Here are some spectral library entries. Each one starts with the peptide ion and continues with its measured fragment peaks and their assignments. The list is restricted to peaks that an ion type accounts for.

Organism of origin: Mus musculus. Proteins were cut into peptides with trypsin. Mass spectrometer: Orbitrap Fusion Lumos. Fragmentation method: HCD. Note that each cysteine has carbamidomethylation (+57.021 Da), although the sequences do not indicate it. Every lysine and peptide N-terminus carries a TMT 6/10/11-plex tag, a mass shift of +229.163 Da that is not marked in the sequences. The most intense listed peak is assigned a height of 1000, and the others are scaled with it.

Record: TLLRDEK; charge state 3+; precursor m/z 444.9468
peak(230.170, 1000) <whole tag>
peak(303.223, 98) <a1>
peak(331.218, 507) <b1>
peak(357.248, 90) <b4++>
peak(376.276, 614) <y1>
peak(414.761, 228) <b5++>
peak(416.307, 171) <a2>
peak(426.292, 69) <b2-H2O>
peak(479.283, 114) <b6++>
peak(487.308, 197) <y2-H2O>
peak(488.288, 796) <y2-NH3>
peak(501.811, 98) <y6++>
peak(505.319, 502) <y2>
peak(529.391, 74) <a3>
peak(557.386, 350) <b3>
peak(602.336, 69) <y3-H2O>
peak(620.346, 622) <y3>
peak(696.461, 123) <b4-NH3>
peak(759.420, 278) <y4-NH3>
peak(811.488, 220) <b5-NH3>
peak(872.504, 131) <y5-NH3>
Confidence in the match: 98%

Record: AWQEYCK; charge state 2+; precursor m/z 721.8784
peak(159.092, 62) <immonium W>
peak(230.170, 1000) <whole tag>
peak(258.109, 27) <internal-QE>
peak(273.213, 271) <a1>
peak(301.208, 505) <b1>
peak(315.146, 44) <internal-WQ>
peak(376.276, 413) <y1>
peak(459.293, 111) <a2>
peak(487.287, 271) <b2>
peak(536.307, 303) <y2>
peak(587.351, 95) <a3>
peak(615.346, 279) <b3>
peak(699.370, 374) <y3>
peak(713.366, 70) <precursor-NH3++>
peak(716.393, 149) <a4>
peak(744.388, 506) <b4>
peak(810.400, 51) <y4-H2O>
peak(828.413, 350) <y4>
peak(879.457, 111) <a5>
peak(907.451, 192) <b5>
peak(939.444, 118) <y5-NH3>
peak(956.471, 261) <y5>
peak(1039.487, 84) <a6>
peak(1067.483, 78) <b6>
peak(1142.551, 357) <y6>
Confidence in the match: 99%

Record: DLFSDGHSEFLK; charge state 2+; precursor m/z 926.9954
peak(195.088, 48) <internal-GH>
peak(230.170, 821) <whole tag>
peak(345.197, 1000) <b1>
peak(376.276, 596) <y1>
peak(397.147, 62) <internal-SDGH>
peak(430.286, 236) <a2>
peak(458.281, 492) <b2>
peak(489.360, 291) <y2>
peak(577.355, 165) <a3>
peak(605.350, 262) <b3>
peak(636.428, 330) <y3>
peak(664.387, 64) <a4>
peak(692.382, 134) <b4>
peak(765.471, 184) <y4>
peak(789.398, 61) <b5-H2O>
peak(807.408, 777) <b5>
peak(834.491, 54) <y5-H2O>
peak(852.503, 307) <y5>
peak(853.506, 331) <y5 isotope>
peak(864.430, 294) <b6>
peak(918.491, 236) <precursor-NH3++>
peak(973.493, 180) <a7>
peak(989.560, 111) <y6>
peak(1001.488, 186) <b7>
peak(1046.583, 281) <y7>
peak(1088.519, 100) <b8>
peak(1089.523, 111) <b8 isotope>
peak(1217.565, 91) <b9>
peak(1248.643, 74) <y9>
peak(1364.637, 67) <b10>
Confidence in the match: 99%

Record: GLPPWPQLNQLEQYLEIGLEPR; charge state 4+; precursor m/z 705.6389
peak(136.076, 212) <immonium Y>
peak(159.092, 58) <immonium W>
peak(175.119, 62) <y1>
peak(215.139, 46) <internal-LE-CO>
peak(226.119, 205) <internal-PQ>
peak(230.170, 55) <whole tag>
peak(243.109, 50) <internal-NQ>
peak(243.134, 53) <internal-LE>
peak(255.145, 132) <y2-NH3>
peak(272.172, 451) <y2>
peak(287.192, 86) <b1>
peak(339.203, 78) <internal-PQL>
peak(356.193, 79) <internal-QLN>
peak(371.192, 31) <internal-QLE>
peak(372.281, 152) <a2>
peak(381.192, 90) <internal-PPW>
peak(400.276, 1000) <b2>
peak(401.214, 43) <y3>
peak(453.246, 97) <internal-PQLN>
peak(485.235, 26) <internal-NQLE>
peak(497.329, 121) <b3>
peak(514.298, 67) <y4>
peak(571.320, 484) <y5>
peak(581.304, 125) <internal-PQLNQ>
peak(684.404, 331) <y6>
peak(694.389, 66) <internal-PQLNQL>
peak(752.466, 352) <a5>
peak(780.460, 774) <b5>
peak(795.435, 58) <y7-H2O>
peak(813.446, 374) <y7>
peak(926.530, 218) <y8>
peak(1005.571, 73) <b7>
peak(1089.593, 143) <y9>
peak(1118.654, 50) <b8>
peak(1200.629, 35) <y10-NH3>
peak(1217.652, 90) <y10>
peak(1232.700, 27) <b9>
peak(1346.694, 97) <y11>
peak(1360.754, 37) <b10>
peak(1459.778, 48) <y12>
Confidence in the match: 99%